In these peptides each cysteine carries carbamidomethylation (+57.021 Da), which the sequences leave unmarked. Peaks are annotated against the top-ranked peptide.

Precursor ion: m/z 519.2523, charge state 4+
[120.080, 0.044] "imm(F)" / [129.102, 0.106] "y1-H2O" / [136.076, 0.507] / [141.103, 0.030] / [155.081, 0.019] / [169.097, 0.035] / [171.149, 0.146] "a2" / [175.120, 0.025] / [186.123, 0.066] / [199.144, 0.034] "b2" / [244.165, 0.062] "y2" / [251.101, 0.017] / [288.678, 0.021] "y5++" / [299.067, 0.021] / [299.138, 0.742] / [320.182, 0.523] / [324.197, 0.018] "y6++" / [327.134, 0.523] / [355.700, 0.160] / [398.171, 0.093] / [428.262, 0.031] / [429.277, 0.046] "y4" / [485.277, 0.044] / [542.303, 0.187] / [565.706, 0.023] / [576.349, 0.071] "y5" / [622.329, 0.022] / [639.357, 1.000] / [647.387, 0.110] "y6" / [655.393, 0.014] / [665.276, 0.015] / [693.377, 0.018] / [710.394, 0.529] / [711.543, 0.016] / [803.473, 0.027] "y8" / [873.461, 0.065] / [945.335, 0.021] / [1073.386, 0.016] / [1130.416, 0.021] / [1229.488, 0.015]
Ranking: {"VVDEAHEM(ox)SEQGVAFGKPK": "90%"}
Modified residues: oxidation on M8 | Elemental formula: C89H140N24O31S | Calculated monoisotopic mass: 2072.9837 Da | Intensity explained: 12% | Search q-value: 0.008 | Protein match: Dihydrolipoyl dehydrogenase (lpdA, Q5ZVD8) | Residues: 67-85 | Species: Legionella pneumophila | Neutral mass: 2072.980 Da | Residues the ladder does not order: D3-Q11, G12-V13, G16-K17, P18-K19
Likely interfering peptide: YYAPGGPGVR (2+, m/z 518.76): 175.120 y1, 327.134 b2, 398.171 b3, 428.262 y4, 542.303 y6, 639.357 y7, 710.394 y8, 873.461 y9

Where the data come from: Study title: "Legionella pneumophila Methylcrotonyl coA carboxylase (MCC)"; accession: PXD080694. The study's record names Legionella pneumophila subsp. pneumophila and Legionella pneumophila subsp. pneumophila str. Philadelphia 1. Recorded for this sample: strain: Philadelphia 1 (ATCC 33152); extract: StrepXT affinity purification, SDS-PAGE gel band. The protease used was trypsin. MS used: Orbitrap Exploris 240.